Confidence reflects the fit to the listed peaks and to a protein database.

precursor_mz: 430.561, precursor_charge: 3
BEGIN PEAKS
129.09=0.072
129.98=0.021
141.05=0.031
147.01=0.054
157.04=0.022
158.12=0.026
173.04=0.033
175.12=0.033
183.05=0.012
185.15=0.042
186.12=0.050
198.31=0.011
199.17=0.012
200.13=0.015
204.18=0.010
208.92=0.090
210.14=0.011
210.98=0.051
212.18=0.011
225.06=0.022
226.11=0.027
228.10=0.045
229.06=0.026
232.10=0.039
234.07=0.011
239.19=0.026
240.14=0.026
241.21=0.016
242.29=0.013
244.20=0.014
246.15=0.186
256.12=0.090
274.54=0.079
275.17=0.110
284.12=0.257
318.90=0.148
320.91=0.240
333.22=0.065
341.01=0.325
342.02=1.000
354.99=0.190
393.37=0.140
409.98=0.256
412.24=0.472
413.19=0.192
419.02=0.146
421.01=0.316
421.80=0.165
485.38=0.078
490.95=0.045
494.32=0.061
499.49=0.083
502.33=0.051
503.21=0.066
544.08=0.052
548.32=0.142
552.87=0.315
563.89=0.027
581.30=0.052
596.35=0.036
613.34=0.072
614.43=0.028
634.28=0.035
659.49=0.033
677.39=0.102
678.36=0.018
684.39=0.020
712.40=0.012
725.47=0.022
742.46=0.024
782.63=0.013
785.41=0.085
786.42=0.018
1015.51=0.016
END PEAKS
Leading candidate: [Carbamidomethyl]-KVEAQEGSEKK (likely, 70%)
Measured neutral mass: 1288.661 Da
Peak identities: 552.87 is y10^2, 246.15 is y4^2, 548.32 is y5, 677.39 is y6, 499.49 is b9-H2O^2, 485.38 is b4, 613.34 is b5, 129.09 is y1-H2O, 503.21 is y9^2, 186.12 is b1, 596.35 is b5-NH3, 614.43 is b5 isotope, 158.12 is a1, 742.46 is b6, 678.36 is y6 isotope, 1015.51 is b9

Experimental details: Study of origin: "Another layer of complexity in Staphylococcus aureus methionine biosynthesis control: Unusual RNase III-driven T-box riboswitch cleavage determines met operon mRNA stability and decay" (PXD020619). Organism: Staphylococcus aureus subsp. aureus str. Newman. Enzyme: trypsin. The fragment scans are low resolution (about ±0.5 m/z).